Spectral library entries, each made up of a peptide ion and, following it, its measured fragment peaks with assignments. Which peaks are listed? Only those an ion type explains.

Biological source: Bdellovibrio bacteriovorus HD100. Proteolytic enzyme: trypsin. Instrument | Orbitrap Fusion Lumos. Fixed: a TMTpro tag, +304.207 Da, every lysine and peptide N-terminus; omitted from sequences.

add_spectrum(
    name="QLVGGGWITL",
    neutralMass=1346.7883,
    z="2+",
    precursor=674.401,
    peaks=[(159.091, 418, "immonium W"), (215.138, 125, "y2-H2O+"), (233.149, 142, "y2+"), (433.272, 275, "b1+"), (546.356, 356, "b2+"), (645.423, 455, "b3+"), (702.446, 150, "b4+"), (759.467, 179, "b5+"), (788.495, 64, "a6+"), (816.488, 999, "b6+"), (974.572, 285, "a7+"), (1002.572, 377, "b7+"), (1115.651, 65, "b8+")]
)
Reliability: 0.99

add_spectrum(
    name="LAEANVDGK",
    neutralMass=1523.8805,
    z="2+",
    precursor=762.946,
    peaks=[(305.214, 266, "tag ion"), (390.304, 232, "a1+"), (418.298, 595, "b1+"), (451.319, 163, "y1+"), (489.335, 312, "b2+"), (508.341, 999, "y2+"), (590.382, 60, "a3+"), (618.377, 498, "b3+"), (623.368, 442, "y3+"), (689.414, 305, "b4+"), (722.439, 160, "y4+"), (753.941, 121, "precursor-H2O++"), (754.435, 177, "precursor-NH3++"), (803.458, 407, "b5+"), (836.479, 235, "y5+"), (874.534, 77, "a6+"), (902.526, 294, "b6+"), (907.516, 295, "y6+"), (1017.552, 620, "b7+"), (1036.558, 195, "y7+"), (1074.575, 103, "b8+"), (1107.596, 423, "y8+")]
)
Reliability: 0.99

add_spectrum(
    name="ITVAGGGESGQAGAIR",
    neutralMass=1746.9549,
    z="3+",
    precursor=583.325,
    peaks=[(175.119, 214, "y1+"), (187.071, 208, "internal GE"), (416.261, 154, "y4+"), (418.299, 357, "b1+"), (487.298, 476, "y5+"), (501.336, 233, "b2-H2O+"), (519.345, 920, "b2+"), (590.418, 186, "a3+"), (600.405, 237, "b3-H2O+"), (615.356, 239, "y6+"), (618.415, 999, "b3+"), (672.380, 583, "y7+"), (689.452, 514, "b4+"), (746.480, 168, "b5+"), (759.409, 739, "y8+"), (803.501, 165, "b6+"), (860.513, 124, "b7+"), (888.453, 158, "y9+"), (945.476, 200, "y10+"), (1059.520, 214, "y12+")]
)
Reliability: 0.99

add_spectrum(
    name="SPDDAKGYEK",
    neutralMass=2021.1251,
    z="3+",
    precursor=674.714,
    peaks=[(305.215, 574, "tag ion"), (392.245, 999, "b1+"), (451.320, 495, "y1+"), (580.360, 299, "y2+"), (604.327, 375, "b3+"), (611.849, 354, "b6++"), (652.396, 929, "y6++"), (709.909, 607, "y7++"), (719.352, 709, "b4+"), (743.423, 237, "y3+"), (786.413, 434, "b9++"), (800.449, 903, "y4+"), (815.947, 849, "y9++")]
)
Reliability: 0.99

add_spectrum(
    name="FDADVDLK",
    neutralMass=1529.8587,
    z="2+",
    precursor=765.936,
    peaks=[(305.214, 389, "tag ion"), (424.287, 234, "a1+"), (451.319, 999, "y1+"), (452.283, 503, "b1+"), (567.309, 911, "b2+"), (679.430, 422, "y3+"), (753.373, 303, "b4+"), (756.933, 147, "precursor-H2O++"), (778.498, 139, "y4+"), (824.443, 165, "a5+"), (852.440, 373, "b5+"), (964.562, 740, "y6+"), (1079.590, 391, "y7+"), (1080.552, 607, "b7+")]
)
Reliability: 0.95